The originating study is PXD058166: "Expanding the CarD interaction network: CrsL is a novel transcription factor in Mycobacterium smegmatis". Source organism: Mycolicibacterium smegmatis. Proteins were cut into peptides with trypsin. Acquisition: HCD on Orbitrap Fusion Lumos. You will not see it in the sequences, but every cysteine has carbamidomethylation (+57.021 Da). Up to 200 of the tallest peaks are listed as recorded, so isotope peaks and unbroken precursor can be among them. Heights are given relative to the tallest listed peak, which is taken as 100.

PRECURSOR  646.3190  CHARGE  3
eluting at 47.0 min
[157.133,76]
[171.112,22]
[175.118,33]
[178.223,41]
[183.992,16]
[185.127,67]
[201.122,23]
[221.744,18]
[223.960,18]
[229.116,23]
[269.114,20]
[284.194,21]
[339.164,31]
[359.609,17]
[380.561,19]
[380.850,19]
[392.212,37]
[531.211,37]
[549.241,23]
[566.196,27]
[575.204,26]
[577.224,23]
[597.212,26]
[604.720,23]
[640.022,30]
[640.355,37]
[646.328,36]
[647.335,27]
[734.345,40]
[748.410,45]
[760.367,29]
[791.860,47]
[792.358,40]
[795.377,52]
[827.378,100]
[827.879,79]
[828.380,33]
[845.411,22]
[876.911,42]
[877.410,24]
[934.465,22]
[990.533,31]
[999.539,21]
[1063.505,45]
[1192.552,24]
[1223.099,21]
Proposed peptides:
- ALVADM[Oxidation]SDQEIW[Dioxidation]NLKR (weak)
Peak identities:
827.378 → y13++
827.879 → y13++ M+1
157.133 → a2
185.127 → b2
795.377 → y13-CH4SO++
791.860 → y12++
748.410 → y5
876.911 → y14++
792.358 → y12++ M+1
734.345 → y11++
175.118 → y1
828.380 → y13++ M+2
990.533 → y7
877.410 → y14++ M+1
284.194 → b3